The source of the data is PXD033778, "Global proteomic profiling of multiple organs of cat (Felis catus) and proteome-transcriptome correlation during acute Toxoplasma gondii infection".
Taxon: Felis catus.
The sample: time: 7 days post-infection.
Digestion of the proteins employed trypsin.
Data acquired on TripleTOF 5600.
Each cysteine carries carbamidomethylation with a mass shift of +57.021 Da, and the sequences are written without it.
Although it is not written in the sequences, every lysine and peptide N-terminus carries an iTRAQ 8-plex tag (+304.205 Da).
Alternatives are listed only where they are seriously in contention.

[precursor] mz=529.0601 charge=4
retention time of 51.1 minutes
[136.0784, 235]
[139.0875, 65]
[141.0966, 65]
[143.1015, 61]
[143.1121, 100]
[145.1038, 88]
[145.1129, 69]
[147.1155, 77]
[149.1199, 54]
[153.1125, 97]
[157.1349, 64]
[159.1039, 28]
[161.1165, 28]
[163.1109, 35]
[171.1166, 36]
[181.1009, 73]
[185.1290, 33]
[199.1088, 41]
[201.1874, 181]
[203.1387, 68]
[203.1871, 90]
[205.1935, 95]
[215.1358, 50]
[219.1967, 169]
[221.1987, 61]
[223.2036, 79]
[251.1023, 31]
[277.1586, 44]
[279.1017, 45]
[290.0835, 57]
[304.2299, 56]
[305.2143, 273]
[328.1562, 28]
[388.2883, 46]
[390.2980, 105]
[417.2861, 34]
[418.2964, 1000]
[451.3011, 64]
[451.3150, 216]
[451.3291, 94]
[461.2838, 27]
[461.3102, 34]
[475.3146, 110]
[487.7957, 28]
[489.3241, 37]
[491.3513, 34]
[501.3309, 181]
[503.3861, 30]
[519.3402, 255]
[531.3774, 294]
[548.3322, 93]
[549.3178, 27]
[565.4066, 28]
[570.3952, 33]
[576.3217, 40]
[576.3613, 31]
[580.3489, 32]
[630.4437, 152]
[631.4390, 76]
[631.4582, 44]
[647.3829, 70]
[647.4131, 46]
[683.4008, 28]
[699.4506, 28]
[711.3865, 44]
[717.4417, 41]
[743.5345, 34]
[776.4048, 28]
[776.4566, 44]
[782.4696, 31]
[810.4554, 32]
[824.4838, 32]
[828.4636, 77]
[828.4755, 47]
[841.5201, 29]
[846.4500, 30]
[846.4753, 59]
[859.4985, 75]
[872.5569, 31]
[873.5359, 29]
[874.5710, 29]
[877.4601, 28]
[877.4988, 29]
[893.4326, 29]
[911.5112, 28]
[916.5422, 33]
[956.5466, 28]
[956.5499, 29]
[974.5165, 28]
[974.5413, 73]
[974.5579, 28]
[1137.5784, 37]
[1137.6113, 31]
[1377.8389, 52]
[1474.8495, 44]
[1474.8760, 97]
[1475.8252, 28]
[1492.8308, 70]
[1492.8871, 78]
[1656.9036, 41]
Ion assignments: y2+ (203.1387) | b1+ (418.2964) | b2+ (519.3402) | b4+ (717.4417) | b5+ (846.4753) | b7+ (1377.8389) | b8+ (1492.8871) | b9++ (828.4755) | y2-H2O+ (185.1290) | b2-H2O+ (501.3309) | b8-H2O+ (1474.8760) | a1+ (390.2980) | a2+ (491.3513) | int. KDYL (824.4838) | int. PTEVKD (974.5413) | Imm-Y (136.0784) | whole tag (305.2143)
Candidates, best first: {"LTPTEVKDYLAAIA": 0.99}
Elemental formula: C83[13C]14H161N21[15N]2O28; Monoisotopic mass: 2112.2292 Da; Error: -8.5 ppm; Source protein: Proteasome subunit alpha type (PSMA2, A0ABI7XCI5); Residues: 221-234; Order not fixed by the main ion series: P3-T4, V6-K7, L10-A12, I13-A14